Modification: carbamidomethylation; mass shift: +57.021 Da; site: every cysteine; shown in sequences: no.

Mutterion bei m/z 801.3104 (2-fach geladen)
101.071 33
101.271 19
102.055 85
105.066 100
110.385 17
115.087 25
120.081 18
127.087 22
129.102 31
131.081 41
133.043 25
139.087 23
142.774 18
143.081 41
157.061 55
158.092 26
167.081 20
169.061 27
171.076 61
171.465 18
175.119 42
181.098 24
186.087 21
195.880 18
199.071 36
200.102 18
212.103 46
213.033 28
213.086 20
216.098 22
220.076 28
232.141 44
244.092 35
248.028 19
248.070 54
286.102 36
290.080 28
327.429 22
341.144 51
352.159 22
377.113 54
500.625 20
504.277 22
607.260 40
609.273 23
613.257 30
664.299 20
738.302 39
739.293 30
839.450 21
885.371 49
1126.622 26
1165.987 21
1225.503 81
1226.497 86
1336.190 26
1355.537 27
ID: SCEPNEFMCTNGR
Conf.: very strong, 99%
Monoisotopic mass: 1600.6068 Da; Mass error: -0.4 ppm; Intensity explained: 39%; Cleavages seen: 7 of 12; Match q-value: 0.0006; Neutral mass: 1600.606 Da
Ion assignments:
- 175.119: y1
- 232.141: y2
- 607.260: y5
- 738.302: y6
- 885.371: y7
- 1225.503: y10
- 613.257: y10(2+)
- 248.070: b2
- 377.113: b3
- 158.092: y1-NH3
- 220.076: a2
- 341.144: EPN internal
- 102.055: imm. E
- 120.081: imm. F
- 133.043: imm. C(cam)
- 1226.497: y10+i

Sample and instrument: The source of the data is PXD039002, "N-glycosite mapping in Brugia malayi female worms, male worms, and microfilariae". The sample was sourced from Brugia malayi. Sample details: material: whole worms; time: adult male; treatment: PNGase F deglycosylation in 18O water; extract: total tryptic peptides (no enrichment). Protease: trypsin. Data acquired on Q Exactive.